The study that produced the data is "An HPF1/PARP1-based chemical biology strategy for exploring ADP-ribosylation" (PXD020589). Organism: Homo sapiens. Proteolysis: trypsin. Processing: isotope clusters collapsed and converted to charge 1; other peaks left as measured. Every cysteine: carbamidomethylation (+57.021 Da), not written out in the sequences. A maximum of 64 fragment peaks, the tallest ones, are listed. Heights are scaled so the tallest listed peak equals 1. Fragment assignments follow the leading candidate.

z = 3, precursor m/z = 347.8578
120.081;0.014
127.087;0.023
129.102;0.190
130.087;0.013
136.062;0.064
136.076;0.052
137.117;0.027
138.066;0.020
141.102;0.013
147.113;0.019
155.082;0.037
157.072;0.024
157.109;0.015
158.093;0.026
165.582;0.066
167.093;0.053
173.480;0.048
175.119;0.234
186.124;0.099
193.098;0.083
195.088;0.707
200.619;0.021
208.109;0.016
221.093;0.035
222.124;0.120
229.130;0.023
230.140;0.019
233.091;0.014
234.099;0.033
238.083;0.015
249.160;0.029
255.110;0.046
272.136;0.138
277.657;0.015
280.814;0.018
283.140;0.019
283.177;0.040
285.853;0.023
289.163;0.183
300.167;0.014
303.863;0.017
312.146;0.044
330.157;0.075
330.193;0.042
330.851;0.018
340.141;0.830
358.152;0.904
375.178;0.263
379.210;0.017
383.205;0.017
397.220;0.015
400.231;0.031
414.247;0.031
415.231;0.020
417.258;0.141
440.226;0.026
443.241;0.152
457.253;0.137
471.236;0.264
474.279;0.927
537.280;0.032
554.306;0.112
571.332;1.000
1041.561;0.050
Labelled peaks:
175.119 y1 +R
289.163 y2 +N
417.258 y3 +K
474.279 y4 +G
571.332 y5 +P
195.088 b2 +HG
358.152 b3 +Y
471.236 b4 +I
157.109 y1-18
158.093 y1-17
272.136 y2-17
400.231 y3-17
200.619 y3-17^2
457.253 y4-17
229.130 y4-17^2
554.306 y5-17
277.657 y5-17^2
340.141 b3-18
167.093 a2
330.157 a3
443.241 a4
1041.561 precursor
127.087 int PG-28
155.082 int PG
186.124 int GK
193.098 int GY-28
221.093 int GY
283.177 int PGK
300.167 int GKN
397.220 int PGKN
136.076 Y immonium
First choice: HGYIPGKNR
Conf.: very high, 99%
Chemical formula: C46H72N16O12
Calculated mass: 1040.5516 Da
Intensity explained: 82%
Protein's organism: Homo sapiens